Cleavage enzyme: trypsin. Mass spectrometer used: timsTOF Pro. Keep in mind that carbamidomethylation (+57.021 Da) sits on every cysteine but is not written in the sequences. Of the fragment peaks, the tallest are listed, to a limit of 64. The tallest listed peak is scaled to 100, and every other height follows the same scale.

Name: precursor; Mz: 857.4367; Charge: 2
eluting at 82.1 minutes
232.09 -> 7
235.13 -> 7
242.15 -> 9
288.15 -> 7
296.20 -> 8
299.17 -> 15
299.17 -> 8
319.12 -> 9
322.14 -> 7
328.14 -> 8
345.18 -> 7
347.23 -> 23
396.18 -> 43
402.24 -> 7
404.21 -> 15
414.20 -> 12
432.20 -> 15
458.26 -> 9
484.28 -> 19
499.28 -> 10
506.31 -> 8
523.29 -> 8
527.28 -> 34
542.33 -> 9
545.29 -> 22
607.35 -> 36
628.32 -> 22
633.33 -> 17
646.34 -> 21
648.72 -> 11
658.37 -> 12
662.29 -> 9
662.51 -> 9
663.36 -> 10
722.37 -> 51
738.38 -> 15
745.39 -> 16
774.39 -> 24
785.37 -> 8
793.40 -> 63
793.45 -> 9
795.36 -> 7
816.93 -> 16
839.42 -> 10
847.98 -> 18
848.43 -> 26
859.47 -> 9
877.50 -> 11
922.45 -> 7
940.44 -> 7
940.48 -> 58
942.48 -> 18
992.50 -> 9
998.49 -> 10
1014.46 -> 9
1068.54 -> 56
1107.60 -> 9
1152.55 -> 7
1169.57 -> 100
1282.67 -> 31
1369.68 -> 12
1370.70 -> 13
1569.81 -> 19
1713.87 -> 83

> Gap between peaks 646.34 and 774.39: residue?
A gap of 128.05 fits glutamine (Q), residue mass 128.06.

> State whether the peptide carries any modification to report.
Yes. Modification(s): oxidation on M12.

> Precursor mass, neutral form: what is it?
First m/z − 1.00728, then × 2: 1712.859 Da.

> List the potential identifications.
- SGSLSLTQFADM(ox)ISLK, probability 0.99

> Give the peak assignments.
1169.57 is y10; 1713.87 is parent; 793.40 is y7; 940.48 is y8; 1068.54 is y9; 722.37 is y6; 607.35 is y5; 527.28 is b6-18; 1282.67 is y11; 848.43 is parent-18^2; 774.39 is b8; 347.23 is y3; 628.32 is b7-18; 545.29 is b6; 646.34 is b7; 1569.81 is y14; 633.33 is y11-17^2; 404.21 is a5; 432.20 is b5; 658.37 is y6-64; 1369.68 is y12; 414.20 is b5-18; 992.50 is b10; 288.15 is int SLS; 345.18 is b4; 232.09 is b3; 922.45 is y8-18; 1152.55 is y10-17

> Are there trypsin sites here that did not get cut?
Missed sites: 0.

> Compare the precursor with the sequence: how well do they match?
Using the theoretical m/z of 857.4400, one obtains an error of -3.9 ppm.